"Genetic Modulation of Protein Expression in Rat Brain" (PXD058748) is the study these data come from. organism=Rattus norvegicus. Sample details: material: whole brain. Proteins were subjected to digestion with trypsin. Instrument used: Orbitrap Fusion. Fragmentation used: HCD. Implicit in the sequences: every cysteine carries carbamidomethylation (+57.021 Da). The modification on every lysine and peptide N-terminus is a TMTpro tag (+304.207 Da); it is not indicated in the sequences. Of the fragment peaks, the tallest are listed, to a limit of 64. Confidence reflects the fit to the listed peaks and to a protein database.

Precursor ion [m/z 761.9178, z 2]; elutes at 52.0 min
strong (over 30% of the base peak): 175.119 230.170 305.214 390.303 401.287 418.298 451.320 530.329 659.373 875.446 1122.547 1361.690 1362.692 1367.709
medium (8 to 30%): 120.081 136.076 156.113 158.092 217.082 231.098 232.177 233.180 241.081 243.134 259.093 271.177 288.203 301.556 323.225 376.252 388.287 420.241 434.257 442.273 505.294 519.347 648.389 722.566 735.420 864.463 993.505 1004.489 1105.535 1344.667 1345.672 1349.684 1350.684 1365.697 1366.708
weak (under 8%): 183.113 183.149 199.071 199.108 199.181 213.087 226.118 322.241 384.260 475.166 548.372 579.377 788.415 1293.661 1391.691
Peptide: LTESEEELLR, firm, 99%
Error: -0.0 ppm; Intensity explained: 52%; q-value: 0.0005; Measured neutral mass: 1521.821 Da; Residues the ladder does not order: none
Peak labels: y1+ +R 175.12; y2+ +L 288.20; y3+ +L 401.29; y4+ +E 530.33; y5+ +E 659.37; y6+ +E 788.42; y7+ +S 875.45; y8+ +E 1004.49; y9+ +T 1105.54; b1+ +L 418.30; b2+ +T 519.35; b3+ +E 648.39; b4+ +S 735.42; b5+ +E 864.46; b6+ +E 993.51; b7+ +E 1122.55; y1-NH3+ 158.09; y2-NH3+ 271.18; y3-NH3+ 384.26; a1+ 390.30; internal-ES-H2O 199.07; internal-TE-H2O 213.09; internal-ES 217.08; internal-TE 231.10; internal-EE-H2O 241.08; internal-EL 243.13; internal-EE 259.09; internal-ESEE 475.17; tag ion 305.21